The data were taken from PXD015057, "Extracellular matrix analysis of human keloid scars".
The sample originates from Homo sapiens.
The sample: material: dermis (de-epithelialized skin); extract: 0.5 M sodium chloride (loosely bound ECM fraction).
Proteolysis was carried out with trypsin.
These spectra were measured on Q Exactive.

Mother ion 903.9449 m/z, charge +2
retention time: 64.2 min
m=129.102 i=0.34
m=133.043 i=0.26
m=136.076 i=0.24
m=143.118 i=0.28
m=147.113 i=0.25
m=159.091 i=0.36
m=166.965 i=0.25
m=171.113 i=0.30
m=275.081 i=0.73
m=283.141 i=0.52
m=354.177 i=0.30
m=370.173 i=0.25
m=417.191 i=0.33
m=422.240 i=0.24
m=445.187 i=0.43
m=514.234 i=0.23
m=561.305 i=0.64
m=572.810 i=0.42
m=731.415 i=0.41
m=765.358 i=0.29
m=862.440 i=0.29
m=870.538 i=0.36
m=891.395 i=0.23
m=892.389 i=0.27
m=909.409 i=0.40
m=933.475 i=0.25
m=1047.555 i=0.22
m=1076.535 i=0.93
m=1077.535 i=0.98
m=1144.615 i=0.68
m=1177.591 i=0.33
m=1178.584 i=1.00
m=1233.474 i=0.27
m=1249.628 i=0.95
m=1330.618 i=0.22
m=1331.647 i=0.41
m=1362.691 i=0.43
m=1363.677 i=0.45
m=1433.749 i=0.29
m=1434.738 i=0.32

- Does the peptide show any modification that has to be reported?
  Yes. To report: carbamidomethylation on C3.

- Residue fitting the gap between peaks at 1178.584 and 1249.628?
  With a residue mass of 71.037, alanine (A) matches the gap of 71.044.

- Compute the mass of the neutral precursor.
  1805.875 Da, calculated as (m/z − 1.00728) × 2.

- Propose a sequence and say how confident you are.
  1. GGC(+57.02)VALATGSAMGLWEVK, 99%

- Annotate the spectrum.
  - y1, 147.113
- y4, 561.305
- y6, 731.415
- y7, 862.440
- y8, 933.475
- y10, 1077.535
- y11, 1178.584
- y12, 1249.628
- y13, 1362.691
- y14, 1433.749
- b3, 275.081
- b5, 445.187
- y1-H2O, 129.102
- a5, 417.191
- VA-CO internal, 143.118
- VA internal, 171.113
- Imm-C(cam), 133.043
- Imm-W, 159.091

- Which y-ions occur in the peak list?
  y1, y4, y6, y7, y8, y10, y11, y12, y13 and y14.